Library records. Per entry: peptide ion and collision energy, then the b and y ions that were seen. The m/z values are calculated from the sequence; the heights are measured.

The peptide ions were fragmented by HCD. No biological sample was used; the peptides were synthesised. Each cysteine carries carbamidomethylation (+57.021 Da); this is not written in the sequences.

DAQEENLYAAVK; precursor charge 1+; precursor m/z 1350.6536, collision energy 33
1105.480   8 "b10" / 1036.531   4 "y9" / 1034.443   15 "b9" / 963.405   22 "b8" / 907.488   10 "y8" /
800.342   100 "b7" / 778.446   22 "y7" / 687.258   45 "b6" / 664.403   21 "y6" / 573.215   28 "b5" /
551.319   54 "y5" / 444.173   32 "b4" / 388.255   43 "y4" / 317.218   14 "y3" / 315.130   20 "b3" /
246.181   7 "y2" / 187.071   5 "b2" / 147.113   9 "y1"

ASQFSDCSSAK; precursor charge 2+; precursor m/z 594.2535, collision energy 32
1029.431   11 "y9" / 901.372   100 "y8" / 754.304   71 "y7" / 667.272   19 "y6" / 552.245   24 "y5" /
392.214   9 "y4" / 305.182   7 "y3" / 287.135   12 "b3" / 218.150   6 "y2" / 159.076   24 "b2" /
147.113   15 "y1"

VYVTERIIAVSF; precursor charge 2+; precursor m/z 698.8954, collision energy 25
1297.715   1 "y11" / 1231.704   8 "b11" / 1144.672   71 "b10" / 1134.652   18 "y10" / 1045.604   51 "b9" /
1035.583   15 "y9" / 974.567   35 "b8" / 934.536   4 "y8" / 861.483   11 "b7" / 805.493   2 "y7" /
748.399   3 "b6" / 616.356   8 "b11^2+" / 592.298   1 "b5" / 572.840   7 "b10^2+" / 536.308   2 "y5" /
523.306   35 "b9^2+" / 518.295   1 "y9^2+" / 487.787   9 "b8^2+" / 463.255   1 "b4" / 431.245   3 "b7^2+" /
423.224   7 "y4" / 374.703   1 "b6^2+" / 362.207   5 "b3" / 352.187   8 "y3" / 263.139   26 "b2" /
253.118   100 "y2" / 166.086   22 "y1"

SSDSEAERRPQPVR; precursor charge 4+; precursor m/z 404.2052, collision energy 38
596.352   25 "y5" / 554.820   2 "y9^2+" / 509.594   61 "y13^3+" / 499.299   2 "y4" / 480.583   72 "y12^3+" /
454.780   7 "y7^2+" / 442.241   100 "y11^3+" / 413.230   8 "y10^3+" / 376.730   8 "y6^2+" / 371.240   21 "y3" /
370.216   26 "y9^3+" / 303.523   24 "y7^3+" / 298.679   3 "y5^2+" / 290.098   3 "b3" / 274.187   3 "y2" /
186.124   2 "y3^2+" / 175.119   33 "y1" / 175.071   28 "b2"

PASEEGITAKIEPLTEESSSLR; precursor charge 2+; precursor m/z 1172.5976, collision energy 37
1660.875   32 "y15" / 1559.828   19 "y14" / 1488.790   35 "y13" / 1360.695   57 "y12" / 1247.611   54 "y11" /
1118.569   100 "y10" / 678.342   17 "y6" / 571.236   21 "b6" / 549.299   19 "y5" / 549.295   19 "b11^2+" /
462.267   13 "y4" / 385.172   22 "b4" / 256.129   21 "b3" / 175.119   24 "y1" / 169.097   23 "b2"

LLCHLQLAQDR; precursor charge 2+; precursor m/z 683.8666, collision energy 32
1253.642   2 "y10" / 1192.614   3 "b10" / 1140.558   41 "y9" / 1077.587   1 "b9" / 980.527   61 "y8" /
949.529   4 "b8" / 878.492   6 "b7" / 843.468   100 "y7" / 765.408   15 "b6" / 730.384   91 "y6" /
637.349   20 "b5" / 627.325   27 "y10^2+" / 602.326   39 "y5" / 570.783   88 "y9^2+" / 524.265   23 "b4" /
490.767   56 "y8^2+" / 489.242   37 "y4" / 418.204   12 "y3" / 387.206   18 "b3" / 290.146   8 "y2" /
227.175   15 "b2" / 175.119   33 "y1"

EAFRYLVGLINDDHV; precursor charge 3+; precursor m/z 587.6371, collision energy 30
1049.578   37 "b9" / 981.500   19 "y9" / 936.494   54 "b8" / 882.432   83 "y8" / 879.472   21 "b7" /
825.410   10 "y7" / 780.912   17 "y13^2+" / 780.404   44 "b6" / 712.326   76 "y6" / 667.320   11 "b5" /
599.242   100 "y5" / 485.199   15 "y4" / 390.706   9 "b6^2+" / 370.172   16 "y3" / 356.667   14 "y6^2+" /
348.155   6 "b3" / 255.145   32 "y2" / 118.086   18 "y1"

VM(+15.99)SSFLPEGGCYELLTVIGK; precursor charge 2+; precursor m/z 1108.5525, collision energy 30
1969.994   3 "y18" / 1795.930   4 "y16" / 1648.861   7 "y15" / 1535.777   100 "y14" / 1309.682   9 "y12" /
1021.466   4 "b10" / 824.934   3 "y15^2+" / 768.392   14 "y14^2+" / 743.503   6 "y7" / 681.328   16 "b6" /
630.419   7 "y6" / 568.244   10 "b5" / 517.334   12 "y5" / 421.175   7 "b4" / 416.287   7 "y4" /
334.143   8 "b3" / 317.218   14 "y3" / 247.111   19 "b2" / 204.134   11 "y2" / 147.113   4 "y1"

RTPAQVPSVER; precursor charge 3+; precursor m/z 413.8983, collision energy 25
814.442   1 "y7" / 686.383   5 "y6" / 653.373   16 "b6" / 587.315   100 "y5" / 554.305   71 "b5" /
490.262   13 "y4" / 426.246   19 "b4" / 403.230   3 "y3" / 355.209   1 "b3" / 343.695   1 "y6^2+" /
327.190   2 "b6^2+" / 304.162   1 "y2" / 294.161   41 "y5^2+" / 277.656   11 "b5^2+" / 258.156   1 "b2" /
213.627   4 "b4^2+" / 178.108   3 "b3^2+" / 175.119   3 "y1"

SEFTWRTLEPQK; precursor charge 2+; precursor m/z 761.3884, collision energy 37
1375.664   9 "b11" / 1305.695   8 "y10" / 1247.605   2 "b10" / 1158.627   14 "y9" / 1150.553   100 "b9" /
1057.579   11 "y8" / 1021.510   21 "b8" / 908.426   17 "b7" / 871.500   8 "y7" / 807.378   16 "b6" /
717.872   1 "y11^2+" / 715.398   3 "y6" / 653.351   5 "y10^2+" / 651.277   2 "b5" / 624.306   1 "b10^2+" /
614.351   2 "y5" / 501.267   4 "y4" / 465.198   8 "b4" / 454.717   2 "b7^2+" / 404.193   1 "b6^2+" /
372.224   79 "y3" / 364.150   10 "b3" / 275.171   15 "y2" / 217.082   54 "b2" / 147.113   25 "y1"

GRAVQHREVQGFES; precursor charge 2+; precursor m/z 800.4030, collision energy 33
1386.676   16 "y12" / 1315.639   7 "y11" / 1216.571   8 "y10" / 1088.512   14 "y9" / 951.453   5 "y8" /
805.454   5 "b7" / 747.882   100 "b13^2+" / 693.842   8 "y12^2+" / 683.360   9 "b12^2+" / 649.353   13 "b6" /
609.826   9 "b11^2+" / 581.315   15 "b10^2+" / 567.241   8 "y5" / 517.286   14 "b9^2+" / 512.294   13 "b5" /
467.752   17 "b8^2+" / 403.231   8 "b7^2+" / 384.235   6 "b4" / 285.167   6 "b3" / 235.092   4 "y2" /
214.130   17 "b2"

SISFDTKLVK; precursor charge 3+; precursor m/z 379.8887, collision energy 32
937.535   5 "y8" / 850.503   9 "y7" / 703.435   100 "y6" / 588.408   43 "y5" / 487.360   17 "y4" /
469.271   12 "y8^2+" / 425.755   22 "y7^2+" / 359.265   40 "y3" / 352.221   8 "y6^2+" / 294.708   15 "y5^2+" /
288.155   3 "b3" / 246.181   26 "y2" / 244.184   1 "y4^2+" / 201.123   30 "b2" / 147.113   59 "y1"